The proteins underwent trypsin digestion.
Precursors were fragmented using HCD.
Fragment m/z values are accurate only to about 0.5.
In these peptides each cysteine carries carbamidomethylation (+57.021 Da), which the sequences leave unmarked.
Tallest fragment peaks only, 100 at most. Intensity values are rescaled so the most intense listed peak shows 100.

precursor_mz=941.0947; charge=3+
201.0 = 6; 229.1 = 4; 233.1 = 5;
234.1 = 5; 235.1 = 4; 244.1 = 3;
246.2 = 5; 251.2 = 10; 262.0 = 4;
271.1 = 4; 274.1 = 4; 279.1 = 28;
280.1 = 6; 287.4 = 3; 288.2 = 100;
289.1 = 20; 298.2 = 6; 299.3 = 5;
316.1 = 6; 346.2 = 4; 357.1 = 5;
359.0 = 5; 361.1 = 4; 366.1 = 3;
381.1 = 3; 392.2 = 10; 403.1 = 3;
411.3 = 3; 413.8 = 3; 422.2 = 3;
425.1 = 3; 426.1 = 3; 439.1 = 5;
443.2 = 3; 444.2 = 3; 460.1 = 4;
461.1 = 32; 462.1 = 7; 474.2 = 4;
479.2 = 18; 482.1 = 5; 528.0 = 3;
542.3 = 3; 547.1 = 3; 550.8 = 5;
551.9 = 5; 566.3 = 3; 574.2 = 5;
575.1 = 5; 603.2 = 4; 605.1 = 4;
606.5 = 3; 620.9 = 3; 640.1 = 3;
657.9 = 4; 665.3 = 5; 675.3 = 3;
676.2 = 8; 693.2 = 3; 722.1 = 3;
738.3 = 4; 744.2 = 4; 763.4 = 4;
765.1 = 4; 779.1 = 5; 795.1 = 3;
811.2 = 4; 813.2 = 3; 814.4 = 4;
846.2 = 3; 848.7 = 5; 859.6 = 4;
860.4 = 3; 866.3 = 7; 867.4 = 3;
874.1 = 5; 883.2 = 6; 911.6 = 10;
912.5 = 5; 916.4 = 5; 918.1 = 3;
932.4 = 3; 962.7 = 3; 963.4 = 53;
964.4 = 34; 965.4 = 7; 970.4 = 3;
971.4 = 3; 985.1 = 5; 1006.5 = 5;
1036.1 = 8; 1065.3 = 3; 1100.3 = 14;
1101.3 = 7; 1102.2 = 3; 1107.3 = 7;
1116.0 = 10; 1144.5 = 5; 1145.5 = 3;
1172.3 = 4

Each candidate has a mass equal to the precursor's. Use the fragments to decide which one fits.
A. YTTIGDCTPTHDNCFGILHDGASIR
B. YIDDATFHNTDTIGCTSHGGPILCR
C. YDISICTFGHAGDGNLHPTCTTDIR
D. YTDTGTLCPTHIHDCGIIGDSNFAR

Option C. Matched ions (b and y): 7 for A, 5 for B, 19 for C and 4 for D.

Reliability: 0.99
Peak annotations: a2 (251.2) | b2 (279.1) | y2 (288.2) | b3 (392.2) | b4-H2O (461.1) | b4-H2O iso1 (462.1) | b4 (479.2) | y15^2+ (814.4) | y7 (866.3) | y7 iso1 (867.4) | y17^2+ (911.6) | y8 (963.4) | y8 iso1 (964.4)